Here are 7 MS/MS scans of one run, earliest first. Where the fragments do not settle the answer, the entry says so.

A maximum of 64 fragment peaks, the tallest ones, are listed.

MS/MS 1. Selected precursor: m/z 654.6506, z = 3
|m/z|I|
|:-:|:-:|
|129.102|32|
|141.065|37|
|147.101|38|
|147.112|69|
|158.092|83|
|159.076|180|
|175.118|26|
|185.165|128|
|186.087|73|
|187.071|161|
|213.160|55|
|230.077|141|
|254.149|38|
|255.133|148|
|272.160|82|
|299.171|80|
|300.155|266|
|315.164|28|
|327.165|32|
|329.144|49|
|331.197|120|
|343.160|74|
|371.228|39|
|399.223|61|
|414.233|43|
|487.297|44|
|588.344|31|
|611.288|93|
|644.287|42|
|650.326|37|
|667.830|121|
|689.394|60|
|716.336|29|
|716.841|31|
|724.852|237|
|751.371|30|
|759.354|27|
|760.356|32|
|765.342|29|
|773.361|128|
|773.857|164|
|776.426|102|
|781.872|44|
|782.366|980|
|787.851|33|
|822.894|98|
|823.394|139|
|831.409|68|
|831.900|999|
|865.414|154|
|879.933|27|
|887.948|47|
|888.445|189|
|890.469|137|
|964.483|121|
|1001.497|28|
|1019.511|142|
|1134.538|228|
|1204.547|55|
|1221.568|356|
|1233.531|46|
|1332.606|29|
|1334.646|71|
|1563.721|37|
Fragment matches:
y_1-H2O	129.10
y_1	147.11
a_2	159.08
int IV-CO	185.17
b_2	187.07
int IV	213.16
int N[Deamidated]N	230.08
a_3	272.16
b_3	300.16
int NLS	315.16
int VN[Deamidated]N	329.14
y_3	331.20
int N[Deamidated]NL	343.16
a_4	371.23
b_4	399.22
y_4	487.30
y_5	588.34
y_11(2+)	611.29
y_12(2+)	667.83
y_6	689.39
y_13-NH3(2+)	716.34
y_13-NH3(2+) iso1	716.84
y_13(2+)	724.85
y_14-H2O(2+)	773.36
y_14-NH3(2+)	773.86
y_7	776.43
y_14(2+)	782.37
y_15-H2O(2+)	822.89
y_15-NH3(2+)	823.39
y_15(2+)	831.90
y_16-NH3(2+)	879.93
y_16(2+)	888.45
y_8	890.47
y_9-H2O	1001.50
y_9	1019.51
y_10	1134.54
y_11-NH3	1204.55
y_11	1221.57
y_12	1334.65
y_14	1563.72
Best candidate: N[Deamidated]AIVN[Deamidated]NLSDENSTTRPSK
Confidence: 95%
Matched intensity: 82%

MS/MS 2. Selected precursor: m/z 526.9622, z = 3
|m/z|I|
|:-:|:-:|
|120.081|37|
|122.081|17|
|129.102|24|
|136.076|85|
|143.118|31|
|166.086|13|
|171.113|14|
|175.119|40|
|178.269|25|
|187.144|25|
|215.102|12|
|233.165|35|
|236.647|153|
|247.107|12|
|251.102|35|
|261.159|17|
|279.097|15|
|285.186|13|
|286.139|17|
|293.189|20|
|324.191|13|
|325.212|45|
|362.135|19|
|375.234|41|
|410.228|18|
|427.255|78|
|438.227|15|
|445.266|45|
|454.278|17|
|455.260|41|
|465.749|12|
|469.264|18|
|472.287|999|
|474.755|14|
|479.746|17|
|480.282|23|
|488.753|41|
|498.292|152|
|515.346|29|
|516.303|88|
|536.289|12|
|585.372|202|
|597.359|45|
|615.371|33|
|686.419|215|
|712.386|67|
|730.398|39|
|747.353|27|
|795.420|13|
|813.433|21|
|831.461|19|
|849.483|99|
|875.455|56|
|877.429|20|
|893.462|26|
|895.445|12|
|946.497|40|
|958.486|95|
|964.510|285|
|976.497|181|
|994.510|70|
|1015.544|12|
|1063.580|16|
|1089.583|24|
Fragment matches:
Y immonium	136.08
int AV-CO	143.12
int AV	171.11
y_1	175.12
int VD	215.10
y_4(2+)	236.65
int DY-CO	251.10
int DY	279.10
int AVD	286.14
y_5(2+)	293.19
y_3	375.23
y_4-H2O	454.28
y_4-NH3	455.26
y_4	472.29
y_5	585.37
y_6	686.42
y_7	849.48
y_8-H2O	946.50
y_8	964.51
y_9	1063.58
Best candidate: TRGKAVDYTLPSLR via the M+2 peak
Confidence: 90%
Matched intensity: 60%

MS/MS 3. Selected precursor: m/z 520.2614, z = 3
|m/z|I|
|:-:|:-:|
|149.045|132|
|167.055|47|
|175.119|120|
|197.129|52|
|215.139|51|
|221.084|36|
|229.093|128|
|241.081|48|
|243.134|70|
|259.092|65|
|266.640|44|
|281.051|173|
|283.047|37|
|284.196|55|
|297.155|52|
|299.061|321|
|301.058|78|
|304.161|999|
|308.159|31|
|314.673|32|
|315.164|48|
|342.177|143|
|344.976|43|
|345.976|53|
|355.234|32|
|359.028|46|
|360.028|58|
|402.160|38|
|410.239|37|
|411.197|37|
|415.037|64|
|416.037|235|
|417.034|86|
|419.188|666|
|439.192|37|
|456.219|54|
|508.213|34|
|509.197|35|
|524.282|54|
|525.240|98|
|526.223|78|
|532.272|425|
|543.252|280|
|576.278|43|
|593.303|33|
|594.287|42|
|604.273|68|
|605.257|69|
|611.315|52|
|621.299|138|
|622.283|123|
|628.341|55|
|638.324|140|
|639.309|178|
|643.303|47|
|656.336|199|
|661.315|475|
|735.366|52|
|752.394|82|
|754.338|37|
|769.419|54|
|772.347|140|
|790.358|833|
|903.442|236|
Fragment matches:
y_1	175.12
int IE-CO	215.14
b_2	229.09
int EE-H2O	241.08
int IE	243.13
int EE	259.09
y_4(2+)	266.64
int LNS-H2O	297.16
y_2	304.16
int LNS	315.16
b_3	342.18
y_3-NH3	402.16
y_3	419.19
b_4-NH3	439.19
b_4	456.22
b_5-H2O	525.24
b_5-NH3	526.22
y_4	532.27
b_5	543.25
a_6	628.34
b_6-H2O	638.32
b_6-NH3	639.31
y_5-H2O	643.30
b_6	656.34
y_5	661.32
b_7-NH3	752.39
b_7	769.42
y_6-H2O	772.35
y_6	790.36
y_7	903.44
Best candidate: NNLNSLIEEIN[Deamidated]ER
Confidence: 99%
Matched intensity: 70%

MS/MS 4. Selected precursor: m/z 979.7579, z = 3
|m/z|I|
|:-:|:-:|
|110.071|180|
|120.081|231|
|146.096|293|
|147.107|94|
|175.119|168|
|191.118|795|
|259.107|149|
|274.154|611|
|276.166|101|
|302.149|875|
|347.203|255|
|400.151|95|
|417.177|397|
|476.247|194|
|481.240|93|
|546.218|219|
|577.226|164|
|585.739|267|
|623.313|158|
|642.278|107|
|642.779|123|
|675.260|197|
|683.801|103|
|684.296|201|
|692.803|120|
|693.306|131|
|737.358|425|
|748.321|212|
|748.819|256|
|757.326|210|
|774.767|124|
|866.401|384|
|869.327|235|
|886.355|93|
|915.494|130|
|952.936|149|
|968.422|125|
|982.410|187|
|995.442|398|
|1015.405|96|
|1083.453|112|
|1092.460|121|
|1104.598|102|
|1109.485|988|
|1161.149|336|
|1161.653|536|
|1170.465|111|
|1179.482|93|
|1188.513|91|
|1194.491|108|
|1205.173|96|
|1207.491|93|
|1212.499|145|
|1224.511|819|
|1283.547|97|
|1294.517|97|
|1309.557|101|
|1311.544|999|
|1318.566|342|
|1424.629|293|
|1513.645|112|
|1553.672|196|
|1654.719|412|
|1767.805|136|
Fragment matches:
H immonium	110.07
F immonium	120.08
a_1	146.10
y_1	175.12
a_2	274.15
y_2	276.17
b_2	302.15
y_3	347.20
b_3-NH3	400.15
b_3	417.18
y_4	476.25
int TEHL	481.24
b_4	546.22
b_9-NH3(2+)	577.23
b_9(2+)	585.74
y_5	623.31
b_10(2+)	642.28
b_10(2+) iso1	642.78
b_5	675.26
b_11-H2O(2+)	683.80
b_11-NH3(2+)	684.30
b_11(2+)	692.80
b_11(2+) iso1	693.31
y_6	737.36
b_12-H2O(2+)	748.32
b_12-NH3(2+)	748.82
b_12(2+)	757.33
y_7	866.40
b_7-H2O	886.36
y_16(2+)	952.94
y_8	995.44
b_8-H2O	1015.41
y_9-NH3	1092.46
y_9	1109.49
b_9	1170.47
y_10-NH3	1207.49
y_10	1224.51
b_10	1283.55
y_11-NH3	1294.52
y_22-H2O(2+)	1309.56
y_11	1311.54
y_22(2+)	1318.57
y_12	1424.63
b_12	1513.65
y_13	1553.67
y_14	1654.72
y_15	1767.81
Best candidate: [Delta:H(2)C(2)]-FQDEEQTEHLTELSDNEENFEATR
Confidence: 70%

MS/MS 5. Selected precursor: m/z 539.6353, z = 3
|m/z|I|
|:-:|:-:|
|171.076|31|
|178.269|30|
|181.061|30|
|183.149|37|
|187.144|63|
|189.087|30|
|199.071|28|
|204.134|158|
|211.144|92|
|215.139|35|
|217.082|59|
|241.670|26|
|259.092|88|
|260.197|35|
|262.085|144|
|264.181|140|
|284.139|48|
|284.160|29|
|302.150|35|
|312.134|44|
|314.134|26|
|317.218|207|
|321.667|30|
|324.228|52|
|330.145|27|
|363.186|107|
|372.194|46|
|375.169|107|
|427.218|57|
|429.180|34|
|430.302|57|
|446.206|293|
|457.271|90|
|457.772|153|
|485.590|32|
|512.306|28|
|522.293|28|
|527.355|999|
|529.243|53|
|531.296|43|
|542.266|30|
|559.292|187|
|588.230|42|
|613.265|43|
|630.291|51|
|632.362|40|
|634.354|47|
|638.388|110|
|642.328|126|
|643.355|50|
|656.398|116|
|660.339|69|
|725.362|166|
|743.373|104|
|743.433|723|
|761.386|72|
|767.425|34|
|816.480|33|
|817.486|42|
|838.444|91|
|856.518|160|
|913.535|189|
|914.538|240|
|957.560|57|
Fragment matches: no assignments
Best candidate: unassigned

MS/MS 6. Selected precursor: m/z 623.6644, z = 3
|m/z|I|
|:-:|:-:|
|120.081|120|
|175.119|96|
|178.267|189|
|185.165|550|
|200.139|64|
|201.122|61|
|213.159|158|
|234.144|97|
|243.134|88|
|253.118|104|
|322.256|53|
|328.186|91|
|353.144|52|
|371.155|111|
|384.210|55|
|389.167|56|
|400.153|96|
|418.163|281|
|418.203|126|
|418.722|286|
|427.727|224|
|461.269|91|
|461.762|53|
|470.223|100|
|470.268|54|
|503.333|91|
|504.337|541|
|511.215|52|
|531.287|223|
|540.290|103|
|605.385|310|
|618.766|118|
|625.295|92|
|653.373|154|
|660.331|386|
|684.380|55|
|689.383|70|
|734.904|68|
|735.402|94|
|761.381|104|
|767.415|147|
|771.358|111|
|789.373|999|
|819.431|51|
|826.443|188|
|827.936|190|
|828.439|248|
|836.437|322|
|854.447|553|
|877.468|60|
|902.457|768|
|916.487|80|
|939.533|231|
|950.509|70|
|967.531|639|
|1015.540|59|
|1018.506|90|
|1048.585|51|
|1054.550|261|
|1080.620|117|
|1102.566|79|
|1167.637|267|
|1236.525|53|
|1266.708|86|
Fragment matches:
y_1	175.12
int SL	201.12
int IE	243.13
b_6(2+)	384.21
y_3	418.20
b_7-H2O(2+)	418.72
b_7(2+)	427.73
y_4	531.29
b_4	540.29
b_5	653.37
y_5	660.33
b_6	767.42
y_6-H2O	771.36
y_6	789.37
b_7-H2O	836.44
b_7	854.45
y_7	902.46
a_8	939.53
b_8-NH3	950.51
b_8	967.53
y_8	1015.54
b_9	1080.62
y_9	1102.57
Best candidate: [Acetyl]-LRNNLNSLIEEINER
Confidence: 65%

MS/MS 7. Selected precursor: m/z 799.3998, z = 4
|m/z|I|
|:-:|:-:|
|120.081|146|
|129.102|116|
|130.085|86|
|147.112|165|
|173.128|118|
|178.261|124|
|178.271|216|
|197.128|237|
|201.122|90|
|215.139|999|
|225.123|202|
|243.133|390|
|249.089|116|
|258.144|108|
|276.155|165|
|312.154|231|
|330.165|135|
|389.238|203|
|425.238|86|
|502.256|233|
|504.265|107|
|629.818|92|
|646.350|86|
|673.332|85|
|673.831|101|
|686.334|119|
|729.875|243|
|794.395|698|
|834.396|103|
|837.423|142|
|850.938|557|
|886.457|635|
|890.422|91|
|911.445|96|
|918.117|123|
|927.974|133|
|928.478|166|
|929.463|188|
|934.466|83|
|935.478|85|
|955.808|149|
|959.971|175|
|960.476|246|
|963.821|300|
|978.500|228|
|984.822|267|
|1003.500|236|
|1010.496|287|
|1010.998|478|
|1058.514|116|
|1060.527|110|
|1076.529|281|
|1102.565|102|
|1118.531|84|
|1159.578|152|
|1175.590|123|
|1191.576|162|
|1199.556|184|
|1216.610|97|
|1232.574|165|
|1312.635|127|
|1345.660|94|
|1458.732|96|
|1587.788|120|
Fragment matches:
F immonium	120.08
y_1-H2O	129.10
y_1-NH3	130.09
y_1	147.11
int LS-CO	173.13
int LS	201.12
a_2	215.14
b_2-H2O	225.12
b_2	243.13
int TM[Oxidation]	249.09
y_2-H2O	258.14
y_2	276.16
b_3-H2O	312.15
b_3	330.17
y_3	389.24
b_4-H2O	425.24
y_8(2+)	502.26
y_4	504.27
b_11-H2O(2+)	629.82
y_11(2+)	673.33
y_11(2+) iso1	673.83
b_6	686.33
y_12(2+)	729.88
y_13(2+)	794.40
y_14(2+)	850.94
y_15(2+)	886.46
y_7	890.42
b_8-H2O	911.45
y_23(3+)	918.12
y_16-CH4SO(2+)	927.97
y_16-CH4SO(2+) iso1	928.48
b_8	929.46
y_24(3+)	955.81
y_16(2+)	959.97
y_16(2+) iso1	960.48
y_17-CH4SO(2+)	978.50
y_25(3+)	984.82
y_8	1003.50
y_17(2+)	1010.50
y_17(2+) iso1	1011.00
b_9-H2O	1058.51
b_9	1076.53
y_9	1118.53
b_10	1175.59
y_10	1232.57
y_11	1345.66
y_12	1458.73
y_13	1587.79
Best candidate: [Acetyl]-SLSINEKDFVTM[Oxidation]AIEIINDIRDDDIEK
Confidence: 85%
Matched intensity: 81%

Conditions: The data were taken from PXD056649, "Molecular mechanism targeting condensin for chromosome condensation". Taxon: Saccharomyces cerevisiae. Crosslinking mass spectrometry of recombinant budding yeast proteins to map how the shugoshin Sgo1 binds the condensin subunit Ycg1. Full-length Sgo1 with the condensin holo-complex, and an Sgo1 fragment (350-590) with a Ycg1-Brn1 subcomplex, were crosslinked with BS3 or EDC and the crosslinked bands were digested and analysed. Sample details: material: recombinant Sgo1 (350-590) with Ycg1 (6-932, delta 499-555)-Brn1 (384-529); treatment: BS3 crosslinking; extract: gel band, trypsin digest. The proteins were cleaved with trypsin. The experiment used Orbitrap Fusion Lumos as its mass spectrometer.